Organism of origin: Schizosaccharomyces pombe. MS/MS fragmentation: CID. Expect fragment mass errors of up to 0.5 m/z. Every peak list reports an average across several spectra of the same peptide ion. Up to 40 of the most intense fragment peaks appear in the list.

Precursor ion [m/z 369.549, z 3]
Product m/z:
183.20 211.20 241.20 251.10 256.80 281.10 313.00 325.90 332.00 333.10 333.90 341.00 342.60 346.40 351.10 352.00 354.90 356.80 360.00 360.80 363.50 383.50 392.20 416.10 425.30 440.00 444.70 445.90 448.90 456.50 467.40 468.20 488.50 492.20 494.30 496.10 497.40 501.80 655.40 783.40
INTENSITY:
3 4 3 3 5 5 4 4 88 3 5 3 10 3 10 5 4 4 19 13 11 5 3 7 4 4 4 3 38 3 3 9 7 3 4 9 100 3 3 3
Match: LPIQTEHLR, 99%
Chemical formula: C49H83N15O14
Calculated mass: 1105.6244 Da
Intensity explained: 61%
From protein: Transcription factor iws1 (iws1, O42964)
Residues: 273-281
Protein's organism: Schizosaccharomyces pombe
Residues the ladder does not order: T5-E6, H7-R9
Matched peaks: 497.40 y8 2+, 332.00 y8 3+, 448.90 y7 2+, 363.50 prec-H2O 3+, 211.20 b2, 425.30 y3, 655.40 y5, 183.20 a2, 392.20 y6 2+, 783.40 y6